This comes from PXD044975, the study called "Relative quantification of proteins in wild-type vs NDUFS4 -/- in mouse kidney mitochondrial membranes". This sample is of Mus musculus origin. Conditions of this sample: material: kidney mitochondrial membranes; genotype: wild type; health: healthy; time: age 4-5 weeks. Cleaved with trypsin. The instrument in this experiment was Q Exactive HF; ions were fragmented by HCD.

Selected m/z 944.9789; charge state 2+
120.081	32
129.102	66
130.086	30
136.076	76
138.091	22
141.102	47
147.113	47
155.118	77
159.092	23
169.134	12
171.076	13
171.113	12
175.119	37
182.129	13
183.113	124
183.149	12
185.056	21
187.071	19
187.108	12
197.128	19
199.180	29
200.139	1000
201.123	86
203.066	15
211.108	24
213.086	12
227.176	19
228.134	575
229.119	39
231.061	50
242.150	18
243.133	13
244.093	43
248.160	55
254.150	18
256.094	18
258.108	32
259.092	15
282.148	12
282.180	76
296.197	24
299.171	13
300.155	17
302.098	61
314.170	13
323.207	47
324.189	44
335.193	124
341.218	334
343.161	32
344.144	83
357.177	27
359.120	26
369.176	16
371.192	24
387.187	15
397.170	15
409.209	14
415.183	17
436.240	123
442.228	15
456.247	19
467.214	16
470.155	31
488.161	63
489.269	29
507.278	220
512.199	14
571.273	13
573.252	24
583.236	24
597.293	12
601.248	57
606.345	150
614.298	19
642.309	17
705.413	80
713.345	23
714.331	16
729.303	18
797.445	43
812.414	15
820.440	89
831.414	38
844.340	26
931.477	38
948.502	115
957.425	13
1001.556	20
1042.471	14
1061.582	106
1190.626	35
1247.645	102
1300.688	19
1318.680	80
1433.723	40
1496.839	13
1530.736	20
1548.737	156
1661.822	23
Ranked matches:
1) NLIN[+0.9840]DAGEIQDVVATSTK: 99%
PTMs: deamidation on N4
Theoretical neutral mass: 1887.9426 Da
Precursor error: +0.4 ppm
Intensity explained: 78%
From protein: Enoyl-CoA delta isomerase 3, peroxisomal (Eci3, Q78JN3)
Position in protein: 126-143
Protein's organism: Mus musculus
Precursor neutral mass: 1887.943 Da
Annotated peaks: 129.102 y1-H2O, 130.086 y1-NH3, 147.113 y1, 171.113 VA internal, 187.071 DA internal, 199.180 LI-CO internal, 200.139 a2, 201.123 IN[+0.9840]-CO internal, 203.066 N[+0.9840]D-CO internal, 211.108 b2-NH3, 227.176 LI internal, 228.134 b2, 229.119 IN[+0.9840] internal, 231.061 N[+0.9840]D internal, 242.150 IQ internal, 243.133 EI internal, 244.093 QD internal, 248.160 y2, 258.108 AGE internal, 300.155 GEI internal, 302.098 N[+0.9840]DA internal, 314.170 DVV internal, 323.207 b3-H2O, 324.189 b3-NH3, 335.193 y3, 341.218 b3, 343.161 QDV internal, 344.144 IN[+0.9840]D internal, 357.177 IQD internal, 359.120 N[+0.9840]DAG internal, 371.192 EIQ internal, 415.183 IN[+0.9840]DA internal, 436.240 y4, 442.228 QDVV internal, 456.247 b4, 489.269 y5-H2O, 507.278 y5, 571.273 b5, 606.345 y6, 642.309 b6, 705.413 y7, 820.440 y8, 831.414 y16²⁺, 931.477 y9-NH3, 948.502 y9, 1061.582 y10, 1190.626 y11, 1247.645 y12, 1318.680 y13, 1433.723 y14, 1530.736 y15-H2O, 1548.737 y15, 1661.822 y16